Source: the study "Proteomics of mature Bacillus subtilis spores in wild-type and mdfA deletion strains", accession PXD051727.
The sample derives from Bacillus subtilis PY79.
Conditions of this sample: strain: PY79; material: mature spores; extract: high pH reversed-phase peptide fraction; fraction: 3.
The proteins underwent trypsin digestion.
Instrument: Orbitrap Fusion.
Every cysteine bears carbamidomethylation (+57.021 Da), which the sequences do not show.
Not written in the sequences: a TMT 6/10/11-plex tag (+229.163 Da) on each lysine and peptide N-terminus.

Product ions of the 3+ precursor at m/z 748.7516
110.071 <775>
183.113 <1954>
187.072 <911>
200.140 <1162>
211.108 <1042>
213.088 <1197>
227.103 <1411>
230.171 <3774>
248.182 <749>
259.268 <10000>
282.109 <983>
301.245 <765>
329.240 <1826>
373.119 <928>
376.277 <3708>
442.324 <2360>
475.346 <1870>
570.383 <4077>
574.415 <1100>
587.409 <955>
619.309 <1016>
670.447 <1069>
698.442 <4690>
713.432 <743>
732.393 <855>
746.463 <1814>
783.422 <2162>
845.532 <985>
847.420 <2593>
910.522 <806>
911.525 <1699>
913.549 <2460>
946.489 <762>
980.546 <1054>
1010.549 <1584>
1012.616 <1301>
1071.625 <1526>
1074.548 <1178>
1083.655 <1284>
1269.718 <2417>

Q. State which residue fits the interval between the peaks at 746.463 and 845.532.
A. Gap: 99.069 | Match: valine (V) | Residue mass: 99.068

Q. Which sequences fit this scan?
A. M(+15.99)NQIDVQVPEVGDVVK
Conf.: 0.99

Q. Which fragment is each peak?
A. y1 (376.277); y2 (475.346); y3 (574.415); y5 (746.463); y6 (845.532); y8 (1071.625); b3 (619.309); b4 (732.393); b5 (847.420); b6 (946.489); b7 (1074.548); b5-64 (783.422); b7-64 (1010.549); cleaved tag (230.171)

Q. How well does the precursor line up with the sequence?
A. The calculated m/z comes out at 748.7485, for an error of +4.1 ppm.

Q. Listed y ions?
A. y1, y2, y3, y5, y6 and y8.

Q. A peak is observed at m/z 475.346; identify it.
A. At m/z 475.346 the ion is y2, which denotes the last 2 residues (VK), charge 1+.